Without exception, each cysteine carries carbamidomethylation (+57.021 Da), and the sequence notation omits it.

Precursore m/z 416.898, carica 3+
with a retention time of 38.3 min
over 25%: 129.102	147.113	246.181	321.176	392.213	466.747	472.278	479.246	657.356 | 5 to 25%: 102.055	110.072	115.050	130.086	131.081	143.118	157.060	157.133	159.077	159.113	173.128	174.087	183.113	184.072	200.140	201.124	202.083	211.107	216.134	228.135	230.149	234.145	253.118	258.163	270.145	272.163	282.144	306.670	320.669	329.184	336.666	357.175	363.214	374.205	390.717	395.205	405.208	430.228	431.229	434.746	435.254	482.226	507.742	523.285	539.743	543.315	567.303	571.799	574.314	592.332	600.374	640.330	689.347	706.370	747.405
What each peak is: 102.06: immonium E; 129.10: y1-H2O; 130.09: y1-NH3; 131.08: internal-SA-CO; 147.11: y1; 159.08: internal-SA; 173.13: internal-LS-CO; 183.11: internal-LS-H2O; 200.14: internal-LN-CO; 201.12: internal-LS; 216.13: y2-H2O; 228.14: internal-LN; 230.15: b2; 234.15: y2; 272.16: b5²⁺; 320.67: b6-NH3²⁺; 321.18: y3; 329.18: b6²⁺; 374.21: y4-H2O; 392.21: y4; 430.23: b4; 479.25: y5; 543.32: b5; 574.31: y11²⁺; 592.33: y6; 640.33: b6-NH3; 657.36: b6; 689.35: y7-NH3; 706.37: y7
Interpretation: TKEALNLSASSK
Est. probability: 0.99
Mods: none | Elemental formula: C52H93N15O20 | Theoretical neutral mass: 1247.6721 Da | Backbone bonds with an ion: 10 of 11 | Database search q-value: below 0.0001 | Precursor neutral mass: 1247.672 Da

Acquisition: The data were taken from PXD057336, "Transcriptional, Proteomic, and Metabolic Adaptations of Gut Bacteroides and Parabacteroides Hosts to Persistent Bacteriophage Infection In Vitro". For digestion, trypsin was used. Instrument: Orbitrap Exploris 480, HCD.